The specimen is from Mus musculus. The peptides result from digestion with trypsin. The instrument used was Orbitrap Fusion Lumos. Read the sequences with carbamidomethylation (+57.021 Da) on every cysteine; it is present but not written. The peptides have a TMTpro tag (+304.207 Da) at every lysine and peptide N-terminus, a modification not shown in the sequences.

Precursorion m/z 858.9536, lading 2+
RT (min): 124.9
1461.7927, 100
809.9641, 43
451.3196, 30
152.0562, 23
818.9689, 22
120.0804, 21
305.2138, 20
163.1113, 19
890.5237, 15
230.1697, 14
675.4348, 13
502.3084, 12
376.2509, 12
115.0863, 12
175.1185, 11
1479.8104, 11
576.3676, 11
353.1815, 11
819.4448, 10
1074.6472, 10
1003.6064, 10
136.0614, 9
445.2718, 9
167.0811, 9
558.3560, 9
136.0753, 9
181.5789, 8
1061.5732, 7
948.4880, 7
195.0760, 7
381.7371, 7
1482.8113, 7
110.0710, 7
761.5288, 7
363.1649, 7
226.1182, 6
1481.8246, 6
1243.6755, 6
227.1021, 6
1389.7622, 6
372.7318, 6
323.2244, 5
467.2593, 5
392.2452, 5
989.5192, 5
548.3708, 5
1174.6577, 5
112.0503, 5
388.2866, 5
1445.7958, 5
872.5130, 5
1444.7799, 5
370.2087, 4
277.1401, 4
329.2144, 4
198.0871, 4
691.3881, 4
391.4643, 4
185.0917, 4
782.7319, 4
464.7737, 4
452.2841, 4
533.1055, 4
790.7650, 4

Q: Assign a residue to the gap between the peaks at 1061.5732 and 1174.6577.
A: A difference of 113.0845 is observed; it matches leucine or isoleucine (L/I), residue mass 113.0841.

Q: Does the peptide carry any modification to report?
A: Yes. To be listed: phosphorylation on S2.

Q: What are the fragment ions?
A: 175.1185 [y1]; 691.3881 [y6]; 819.4448 [y7]; 948.4880 [y8]; 1061.5732 [y9]; 1174.6577 [y10]; 376.2509 [b1]; 1243.6755 [y11-H3PO4]; 445.2718 [b2-H3PO4]; 558.3560 [b3-H3PO4]; 809.9641 [precursor-H3PO4²⁺]; 120.0804 [imm F]; 305.2138 [cleaved tag]

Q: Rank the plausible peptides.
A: AS(ph)LLEQALFNAR
Assignment confidence: high

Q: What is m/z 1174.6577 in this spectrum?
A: Peak at m/z 1174.6577, assigned y10: the last 10 residues (LLEQALFNAR), charge 1+.

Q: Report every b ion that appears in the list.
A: b1.

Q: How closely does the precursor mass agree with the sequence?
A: The calculated m/z comes out at 858.9539, for an error of -0.3 ppm.